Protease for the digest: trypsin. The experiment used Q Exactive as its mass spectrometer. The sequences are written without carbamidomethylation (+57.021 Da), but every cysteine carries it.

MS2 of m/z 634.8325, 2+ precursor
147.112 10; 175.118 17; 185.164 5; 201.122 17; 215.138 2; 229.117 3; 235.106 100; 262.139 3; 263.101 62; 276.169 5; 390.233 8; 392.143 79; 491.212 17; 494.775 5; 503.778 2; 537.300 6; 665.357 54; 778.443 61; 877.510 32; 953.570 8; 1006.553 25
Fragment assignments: [(147.112, "y1 +K"), (262.139, "y2 +D"), (390.233, "y3 +K"), (537.300, "y4 +F"), (665.357, "y6 +GA"), (778.443, "y7 +L"), (877.510, "y8 +V"), (1006.553, "y9 +E"), (503.778, "y9^2"), (263.101, "b2 +DF"), (392.143, "b3 +E"), (491.212, "b4 +V"), (494.775, "y9-H2O^2"), (235.106, "a2"), (201.122, "internal-EV-CO"), (229.117, "internal-EV"), (276.169, "internal-FK")]
Interpretation: DFEVLGAFKDK (prob. 0.99)
Mods: none
Chemical formula: C59H89N13O18
Cleavages seen: 8 of 10